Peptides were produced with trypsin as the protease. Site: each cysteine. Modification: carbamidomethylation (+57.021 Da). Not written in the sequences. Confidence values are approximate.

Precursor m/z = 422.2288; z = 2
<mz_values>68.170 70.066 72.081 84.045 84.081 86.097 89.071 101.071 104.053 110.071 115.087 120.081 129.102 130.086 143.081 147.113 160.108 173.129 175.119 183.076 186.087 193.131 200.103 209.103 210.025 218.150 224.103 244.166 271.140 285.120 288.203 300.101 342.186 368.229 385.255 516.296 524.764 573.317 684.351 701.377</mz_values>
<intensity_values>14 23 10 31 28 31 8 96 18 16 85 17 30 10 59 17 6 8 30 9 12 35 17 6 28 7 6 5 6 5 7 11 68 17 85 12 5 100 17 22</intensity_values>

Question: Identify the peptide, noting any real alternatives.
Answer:
- AAQGMPLR [99%]

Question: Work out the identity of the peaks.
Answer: imm(P) at 70.066, imm(Q-NH3) at 84.045, imm(L/I) at 86.097, imm(Q) at 101.071, imm(M) at 104.053, a2 at 115.087, b2 at 143.081, y1 at 175.119, int(QG) at 186.087, int(AQ) at 200.103, b3 at 271.140, y2 at 288.203, int(MPL) at 342.186, y3-NH3 at 368.229, y3 at 385.255, y4 at 516.296, y5 at 573.317, y6-NH3 at 684.351, y6 at 701.377

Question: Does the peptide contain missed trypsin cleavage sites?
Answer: Zero.